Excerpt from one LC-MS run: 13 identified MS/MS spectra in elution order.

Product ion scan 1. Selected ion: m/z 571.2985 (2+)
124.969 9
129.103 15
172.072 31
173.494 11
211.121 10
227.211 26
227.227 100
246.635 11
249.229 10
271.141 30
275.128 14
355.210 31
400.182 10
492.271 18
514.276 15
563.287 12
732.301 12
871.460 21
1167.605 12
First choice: NGVELHHHAK
Conf.: 99%
Other possibilities: n/a
Modified residues: none; Formula: C49H76N18O14; Calculated monoisotopic mass: 1140.5788 Da; Explained intensity: 43%; Species: Danio rerio
Peak labels:
mz,ion
355.210,y3
172.072,b2
271.141,b3
871.460,y7
492.271,y4
514.276,y9++
129.103,y1-H2O
400.182,b4

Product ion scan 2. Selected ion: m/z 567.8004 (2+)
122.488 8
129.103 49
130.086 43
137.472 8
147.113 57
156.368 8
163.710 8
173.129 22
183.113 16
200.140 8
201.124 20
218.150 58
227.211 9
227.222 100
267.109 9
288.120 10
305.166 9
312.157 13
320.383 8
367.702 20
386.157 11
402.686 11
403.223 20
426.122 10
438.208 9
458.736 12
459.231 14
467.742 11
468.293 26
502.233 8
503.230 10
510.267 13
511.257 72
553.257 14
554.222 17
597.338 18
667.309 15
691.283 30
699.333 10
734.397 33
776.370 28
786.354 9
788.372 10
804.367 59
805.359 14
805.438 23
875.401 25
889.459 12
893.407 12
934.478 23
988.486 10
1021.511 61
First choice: ISEAHEHIAK
Conf.: 99%
Other possibilities: n/a
Modified residues: none; Formula: C49H79N15O16; Calculated monoisotopic mass: 1133.5829 Da; Explained intensity: 68%; Species: Danio rerio
Peak labels:
mz,ion
511.257,y9++
1021.511,y9
804.367,b7
218.150,y2
147.113,y1
129.103,y1-H2O
130.086,y1-NH3
734.397,y6
776.370,a7
468.293,y4
805.438,y7
934.478,y8
173.129,a2
403.223,y7++
367.702,y6++
201.124,b2
597.338,y5
183.113,b2-H2O
667.309,b6
459.231,b8++
312.157,b3-H2O
458.736,y8-H2O++
402.686,b7++
467.742,y8++
988.486,b9
288.120,SEA internal
786.354,b7-H2O
267.109,HE internal
200.140,y2-H2O

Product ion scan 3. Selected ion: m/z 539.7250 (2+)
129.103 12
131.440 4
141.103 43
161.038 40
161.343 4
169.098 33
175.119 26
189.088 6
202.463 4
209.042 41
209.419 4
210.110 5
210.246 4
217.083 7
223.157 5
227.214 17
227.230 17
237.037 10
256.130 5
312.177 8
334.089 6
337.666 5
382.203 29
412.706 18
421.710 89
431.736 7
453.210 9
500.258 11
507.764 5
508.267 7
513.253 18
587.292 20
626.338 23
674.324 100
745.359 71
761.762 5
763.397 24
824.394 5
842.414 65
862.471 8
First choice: SC[+45.9877]PASSSTHR
Conf.: 90%
Other possibilities: n/a
Species: Danio rerio
Peak labels:
mz,ion
674.324,y6
421.710,y8++
745.359,y7
842.414,y8
141.103,PA-CO internal
209.042,a2
169.098,PA internal
175.119,y1
587.292,y5
412.706,y8-H2O++
500.258,y4
237.037,b2
312.177,y2
189.088,ST internal
334.089,b3
256.130,PAS internal
337.666,y6++

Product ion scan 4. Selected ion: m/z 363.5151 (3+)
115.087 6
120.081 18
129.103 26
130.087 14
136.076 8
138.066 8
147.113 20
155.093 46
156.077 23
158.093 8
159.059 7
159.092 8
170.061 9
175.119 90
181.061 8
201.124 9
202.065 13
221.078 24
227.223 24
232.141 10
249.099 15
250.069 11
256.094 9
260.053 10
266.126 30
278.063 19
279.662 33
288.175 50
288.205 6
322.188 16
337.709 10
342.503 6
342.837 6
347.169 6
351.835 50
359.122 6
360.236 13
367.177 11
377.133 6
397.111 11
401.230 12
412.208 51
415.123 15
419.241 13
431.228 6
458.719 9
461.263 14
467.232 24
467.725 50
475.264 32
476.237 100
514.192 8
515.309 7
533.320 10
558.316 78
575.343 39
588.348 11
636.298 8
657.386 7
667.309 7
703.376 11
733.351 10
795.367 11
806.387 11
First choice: HQC[+45.9877]VPFRR
Conf.: 90%
Other possibilities: n/a
Species: Danio rerio
Peak labels:
mz,ion
476.237,y7++
175.119,y1
558.316,y4-NH3
412.208,y6++
288.175,y4++
467.725,y7-NH3++
575.343,y4
279.662,y4-NH3++
266.126,b2
278.063,QC[+45.9877] internal
120.081,imm(F)
415.123,b3
249.099,b2-NH3
461.263,y3-NH3
401.230,PFR internal
397.111,b3-H2O
806.387,y6-NH3
250.069,QC[+45.9877]-CO internal
337.709,y5++
158.093,y1-NH3
514.192,b4
657.386,y5-NH3
377.133,QC[+45.9877]V internal

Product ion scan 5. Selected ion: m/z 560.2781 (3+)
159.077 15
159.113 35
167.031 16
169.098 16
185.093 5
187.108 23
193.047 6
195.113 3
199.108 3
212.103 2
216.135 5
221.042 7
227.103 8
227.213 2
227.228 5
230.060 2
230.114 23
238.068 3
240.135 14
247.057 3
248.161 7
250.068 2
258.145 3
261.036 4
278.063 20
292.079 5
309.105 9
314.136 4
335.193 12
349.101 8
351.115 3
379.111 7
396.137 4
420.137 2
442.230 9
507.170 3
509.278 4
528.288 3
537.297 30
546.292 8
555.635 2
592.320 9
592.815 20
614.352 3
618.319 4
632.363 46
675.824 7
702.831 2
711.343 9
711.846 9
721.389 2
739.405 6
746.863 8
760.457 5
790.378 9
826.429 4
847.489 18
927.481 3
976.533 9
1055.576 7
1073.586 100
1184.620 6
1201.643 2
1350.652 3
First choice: VSAAC[+45.9877]QPESKPSISTK
Conf.: 90%
Other possibilities: n/a
Species: Danio rerio
Peak labels:
mz,ion
1073.586,y10
632.363,y6
159.113,a2
537.297,y10++
187.108,b2
230.114,SAA internal
592.815,y11-NH3++
278.063,C[+45.9877]Q internal
847.489,y8
169.098,b2-H2O
159.077,SA internal
240.135,b3-H2O
335.193,y3
592.320,y11-H2O++
976.533,y9
790.378,y15++
442.230,PESK internal
711.846,y13++ M+1
711.343,y13++
227.103,PE internal
349.101,AC[+45.9877]Q internal
746.863,y14++
248.161,y2
379.111,SAAC[+45.9877] internal
675.824,y12++
221.042,AC[+45.9877] internal
1055.576,y10-H2O
193.047,AC[+45.9877]-CO internal
1184.620,y11-NH3
216.135,SK internal
185.093,PS internal
292.079,AAC[+45.9877] internal
760.457,y7
314.136,PES internal
614.352,y6-H2O
1350.652,y12
199.108,PE-CO internal
258.145,b3
528.288,y10-H2O++
1201.643,y11
420.137,AAC[+45.9877]Q internal
250.068,C[+45.9877]Q-CO internal
702.831,y13-NH3++
212.103,SAA-H2O internal

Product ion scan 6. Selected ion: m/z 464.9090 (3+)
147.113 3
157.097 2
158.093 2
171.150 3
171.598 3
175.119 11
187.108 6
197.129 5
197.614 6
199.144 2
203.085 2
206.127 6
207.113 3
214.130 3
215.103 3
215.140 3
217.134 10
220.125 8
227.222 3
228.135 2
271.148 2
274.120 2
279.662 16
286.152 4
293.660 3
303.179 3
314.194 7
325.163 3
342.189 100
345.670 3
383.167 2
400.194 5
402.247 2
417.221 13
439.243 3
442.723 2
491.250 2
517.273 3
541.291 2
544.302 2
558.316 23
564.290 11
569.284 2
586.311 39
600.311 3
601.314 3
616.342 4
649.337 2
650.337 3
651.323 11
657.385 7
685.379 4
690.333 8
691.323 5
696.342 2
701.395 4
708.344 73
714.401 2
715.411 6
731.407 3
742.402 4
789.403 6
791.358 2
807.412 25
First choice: RGQPFVGSFNQR
Conf.: 99%
Other possibilities: n/a
Modified residues: none; Formula: C61H93N21O17; Calculated monoisotopic mass: 1391.7058 Da; Explained intensity: 76%; Species: Danio rerio
Peak labels:
mz,ion
342.189,b3
708.344,y6
586.311,b5
807.412,y7
558.316,a5
417.221,y3
564.290,y4
175.119,y1
651.323,y5
220.125,b4++
690.333,y6-H2O
314.194,a3
657.385,a6
789.403,y7-H2O
691.323,y6-NH3
400.194,y3-NH3
742.402,b7
685.379,b6
286.152,y2-NH3
171.598,b3++
303.179,y2
325.163,b3-NH3
214.130,b2
439.243,b4
293.660,b5++
345.670,y6-H2O++
158.093,y1-NH3
569.284,b5-NH3
157.097,VG internal
714.401,a7

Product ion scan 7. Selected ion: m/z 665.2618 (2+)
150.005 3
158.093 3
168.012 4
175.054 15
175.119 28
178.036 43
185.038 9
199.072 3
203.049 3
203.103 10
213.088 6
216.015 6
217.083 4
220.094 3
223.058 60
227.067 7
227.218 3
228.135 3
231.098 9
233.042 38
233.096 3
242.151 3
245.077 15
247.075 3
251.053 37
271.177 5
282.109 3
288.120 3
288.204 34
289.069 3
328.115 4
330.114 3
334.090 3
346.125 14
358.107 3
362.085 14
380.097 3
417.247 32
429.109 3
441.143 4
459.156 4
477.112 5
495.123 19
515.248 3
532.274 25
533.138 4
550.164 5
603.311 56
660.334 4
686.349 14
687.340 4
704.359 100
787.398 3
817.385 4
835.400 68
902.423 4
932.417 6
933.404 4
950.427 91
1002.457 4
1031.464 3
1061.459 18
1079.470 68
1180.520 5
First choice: C[+45.9877]TEDMTADELR
Conf.: 90%
Other possibilities: n/a
Peak labels:
mz,ion
704.359,y6
950.427,y8
835.400,y7
1079.470,y9
223.058,a2
603.311,y5
233.042,b2-H2O
251.053,b2
288.204,y2
417.247,y3
175.119,y1
532.274,y4
495.123,b4
1061.459,y9-H2O
245.077,ED internal
346.125,TED internal
362.085,b3-H2O
686.349,y6-H2O
203.103,TE-CO internal
231.098,TE internal
227.067,ED-H2O internal
932.417,y8-H2O
213.088,TE-H2O internal
1180.520,y10
477.112,b4-H2O
271.177,y2-NH3
217.083,ED-CO internal
933.404,y8-NH3
328.115,TED-H2O internal
817.385,y7-H2O
233.096,MT internal
247.075,DM internal
158.093,y1-NH3
380.097,b3
515.248,y4-NH3
288.120,TAD internal

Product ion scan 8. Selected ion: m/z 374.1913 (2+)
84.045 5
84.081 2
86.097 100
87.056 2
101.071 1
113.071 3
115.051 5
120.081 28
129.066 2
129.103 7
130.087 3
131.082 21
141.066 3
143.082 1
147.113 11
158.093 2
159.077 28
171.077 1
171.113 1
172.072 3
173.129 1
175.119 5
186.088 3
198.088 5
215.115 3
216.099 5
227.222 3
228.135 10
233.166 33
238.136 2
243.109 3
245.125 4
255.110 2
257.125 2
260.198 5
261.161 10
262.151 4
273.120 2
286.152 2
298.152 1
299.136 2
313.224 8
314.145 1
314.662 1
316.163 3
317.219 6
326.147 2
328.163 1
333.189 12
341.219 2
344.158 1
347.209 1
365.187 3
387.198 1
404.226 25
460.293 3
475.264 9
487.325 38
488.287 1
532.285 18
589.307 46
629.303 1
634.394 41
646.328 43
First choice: TGGGGKDR
Conf.: 99%
Other possibilities: n/a
Modified residues: none; Formula: C28H50N12O12; Calculated monoisotopic mass: 746.3671 Da; Explained intensity: 34%; Species: Danio rerio
Peak labels:
mz,ion
589.307,y6
646.328,y7
159.077,b2
131.082,a2
532.285,y5
475.264,y4
175.119,y1
216.099,b3
198.088,b3-H2O
245.125,a4
141.066,b2-H2O
172.072,GGG internal
365.187,p-H2O++
255.110,b4-H2O
273.120,b4
84.081,imm(K-NH3)
238.136,y4++
286.152,y6-H2O++
158.093,y1-NH3
629.303,y7-NH3
314.662,y7-H2O++

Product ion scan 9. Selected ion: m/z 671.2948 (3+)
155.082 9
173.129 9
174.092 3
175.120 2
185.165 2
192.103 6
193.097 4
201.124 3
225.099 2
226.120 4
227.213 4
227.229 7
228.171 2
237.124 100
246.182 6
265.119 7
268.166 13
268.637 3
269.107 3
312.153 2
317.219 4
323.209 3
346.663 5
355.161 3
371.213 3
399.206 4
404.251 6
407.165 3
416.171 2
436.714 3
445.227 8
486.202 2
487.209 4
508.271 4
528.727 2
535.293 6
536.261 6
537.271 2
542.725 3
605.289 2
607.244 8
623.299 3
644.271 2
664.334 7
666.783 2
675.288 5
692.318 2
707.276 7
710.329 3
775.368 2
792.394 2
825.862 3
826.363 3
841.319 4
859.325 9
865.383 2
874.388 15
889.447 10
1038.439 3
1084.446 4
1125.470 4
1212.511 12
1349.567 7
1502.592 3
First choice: TYPGLMHSSC[+45.9877]PQEMSAVK
Conf.: 90%
Other possibilities: n/a
Species: Danio rerio
Peak labels:
mz,ion
237.124,a2
874.388,y16++
268.166,PGL internal
1212.511,y11
889.447,y8
155.082,PG internal
445.227,y8++
664.334,y6
1349.567,y12
265.119,b2
404.251,y4
246.182,y2
535.293,y5
675.288,y12++
1125.470,y10
317.219,y3
226.120,PQ internal
399.206,PGLM internal
355.161,PQE internal
1038.439,y9
826.363,y15++ M+1
436.714,y8-NH3++
623.299,PGLMHS internal
269.107,MH internal
825.862,y15++
775.368,y7-NH3
865.383,y16-H2O++
225.099,HS internal
792.394,y7
486.202,PQEM internal
644.271,PQEMSA internal
228.171,y2-H2O

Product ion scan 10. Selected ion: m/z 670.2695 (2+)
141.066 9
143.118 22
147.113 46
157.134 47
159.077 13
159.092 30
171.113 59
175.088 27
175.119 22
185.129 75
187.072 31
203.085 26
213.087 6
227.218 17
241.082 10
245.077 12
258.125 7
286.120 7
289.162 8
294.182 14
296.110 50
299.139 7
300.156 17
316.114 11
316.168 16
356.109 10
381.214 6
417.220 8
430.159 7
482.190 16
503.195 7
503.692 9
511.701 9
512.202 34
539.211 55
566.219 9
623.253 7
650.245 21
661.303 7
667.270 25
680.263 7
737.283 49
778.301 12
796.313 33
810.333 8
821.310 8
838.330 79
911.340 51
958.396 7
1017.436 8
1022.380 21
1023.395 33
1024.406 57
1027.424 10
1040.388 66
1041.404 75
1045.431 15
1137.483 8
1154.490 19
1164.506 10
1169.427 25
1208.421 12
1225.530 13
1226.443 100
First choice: LGEEDEQGWC[+45.9877]K
Conf.: 90%
Other possibilities: n/a
Species: Danio rerio
Peak labels:
mz,ion
1226.443,y10
1040.388,y8
171.113,b2
539.211,y4
911.340,y7
296.110,y2
147.113,y1
796.313,y6
187.072,GE internal
159.092,imm(W)
1169.427,y9
667.270,y5
143.118,a2
1022.380,y8-H2O
650.245,y5-NH3
300.156,b3
482.190,y3
159.077,GE-CO internal
778.301,y6-H2O
245.077,ED internal
316.114,GEE internal
430.159,DEQG internal

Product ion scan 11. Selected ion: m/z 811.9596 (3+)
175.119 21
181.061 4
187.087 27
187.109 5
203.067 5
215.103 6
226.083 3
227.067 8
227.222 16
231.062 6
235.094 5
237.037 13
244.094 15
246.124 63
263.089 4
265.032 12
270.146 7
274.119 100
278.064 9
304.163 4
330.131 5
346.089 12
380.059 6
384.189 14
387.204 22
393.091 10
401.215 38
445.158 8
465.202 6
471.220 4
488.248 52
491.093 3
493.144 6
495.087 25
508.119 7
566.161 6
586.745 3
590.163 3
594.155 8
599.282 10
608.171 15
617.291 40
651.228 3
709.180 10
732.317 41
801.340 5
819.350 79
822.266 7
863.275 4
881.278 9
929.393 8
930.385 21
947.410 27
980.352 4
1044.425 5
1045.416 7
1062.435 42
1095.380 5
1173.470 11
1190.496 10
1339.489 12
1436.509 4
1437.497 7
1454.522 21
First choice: SWLC[+45.9877]DDDVDC[+45.9877]QDQSDESPER
Conf.: 90%
Other possibilities: n/a
Species: Danio rerio
Peak labels:
mz,ion
274.119,b2
819.350,y7
246.124,a2
488.248,y4
1062.435,y9
732.317,y6
617.291,y5
401.215,y3
947.410,y8
495.087,C[+45.9877]DDD internal
387.204,b3
1454.522,y12
175.119,y1
930.385,y8-NH3
244.094,QD internal
384.189,y3-NH3
237.037,C[+45.9877]D-CO internal
346.089,DDD internal
1339.489,y11
265.032,C[+45.9877]D internal
1173.470,y10-NH3
393.091,DC[+45.9877]Q internal
599.282,y5-H2O
1190.496,y10
881.278,b7
278.064,C[+45.9877]Q internal
445.158,DDDV internal
929.393,y8-H2O
1437.497,y12-NH3
1045.416,y9-NH3
508.119,DC[+45.9877]QD internal
215.103,DV internal
380.059,C[+45.9877]DD internal
493.144,LC[+45.9877]DD internal
231.062,DD internal
465.202,y8-H2O++
330.131,DDV internal
1095.380,b9
801.340,y7-H2O
187.109,DV-CO internal
1044.425,y9-H2O
203.067,SD internal
235.094,LC[+45.9877]-CO internal
1436.509,y12-H2O
471.220,y4-NH3
263.089,LC[+45.9877] internal
863.275,b7-H2O
980.352,b8
304.163,y2
586.745,y10-H2O++
651.228,b5

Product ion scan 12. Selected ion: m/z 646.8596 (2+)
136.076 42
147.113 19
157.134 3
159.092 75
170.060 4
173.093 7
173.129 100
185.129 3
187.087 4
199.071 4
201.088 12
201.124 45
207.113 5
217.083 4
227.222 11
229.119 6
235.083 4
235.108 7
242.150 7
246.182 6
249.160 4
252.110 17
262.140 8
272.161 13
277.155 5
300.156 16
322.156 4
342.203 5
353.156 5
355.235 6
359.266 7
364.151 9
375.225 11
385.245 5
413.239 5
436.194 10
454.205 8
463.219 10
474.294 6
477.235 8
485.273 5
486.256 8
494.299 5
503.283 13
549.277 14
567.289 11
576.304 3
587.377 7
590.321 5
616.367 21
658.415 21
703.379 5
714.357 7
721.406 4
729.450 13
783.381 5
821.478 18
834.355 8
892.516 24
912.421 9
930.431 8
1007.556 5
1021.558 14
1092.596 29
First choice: SLAEYLLQLDK
Conf.: 99%
Other possibilities: n/a
Modified residues: none; Formula: C59H97N13O19; Calculated monoisotopic mass: 1291.7024 Da; Explained intensity: 55%
Peak labels:
mz,ion
173.129,a2
201.124,b2
136.076,imm(Y)
1092.596,y9
892.516,y7
616.367,y5
147.113,y1
1021.558,y8
503.283,y4
729.450,y6
272.161,b3
201.088,AE internal
375.225,y3
364.151,AEY internal
477.235,LAEY internal
486.256,y4-NH3
262.140,y2
242.150,LQ internal
173.093,AE-CO internal
229.119,LD internal
355.235,LLQ internal
277.155,YL internal
485.273,y4-H2O
249.160,YL-CO internal
185.129,LA internal
157.134,LA-CO internal

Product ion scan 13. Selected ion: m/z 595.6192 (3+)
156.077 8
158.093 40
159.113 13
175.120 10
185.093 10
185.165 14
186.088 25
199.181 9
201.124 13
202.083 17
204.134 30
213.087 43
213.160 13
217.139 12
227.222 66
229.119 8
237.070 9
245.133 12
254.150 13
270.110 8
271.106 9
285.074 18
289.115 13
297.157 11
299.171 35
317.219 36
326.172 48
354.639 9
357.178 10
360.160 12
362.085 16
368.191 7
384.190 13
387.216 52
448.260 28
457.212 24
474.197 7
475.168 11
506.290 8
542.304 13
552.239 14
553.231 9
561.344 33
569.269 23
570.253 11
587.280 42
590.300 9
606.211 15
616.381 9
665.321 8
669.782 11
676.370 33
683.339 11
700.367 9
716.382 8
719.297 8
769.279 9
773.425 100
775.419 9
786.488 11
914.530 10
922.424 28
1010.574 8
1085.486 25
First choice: NALSNSLYC[+45.9877]PDIMLGK
Conf.: 90%
Other possibilities: n/a
Species: Danio rerio
Peak labels:
mz,ion
773.425,y7
387.216,y7++
326.172,PDI internal
213.087,PD internal
587.280,b6
158.093,a2
317.219,y3
299.171,b3
561.344,y5
676.370,y6
204.134,y2
448.260,y4
922.424,y8
186.088,b2
1085.486,y9
457.212,PDIM internal
569.269,b6-H2O
202.083,SN internal
362.085,C[+45.9877]PD internal
289.115,SNS internal
201.124,LS internal
159.113,y3++
245.133,IM internal
217.139,IM-CO internal
360.160,DIM internal
570.253,b6-NH3
475.168,C[+45.9877]PDI internal
683.339,b7-NH3
185.093,PD-CO internal
271.106,SNS-H2O internal
700.367,b7
229.119,DI internal
368.191,b4-H2O

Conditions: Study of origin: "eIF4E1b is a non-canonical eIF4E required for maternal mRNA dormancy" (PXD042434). Sampled organism(s): Danio rerio. The proteins underwent trypsin digestion. Method used for fragmentation: HCD.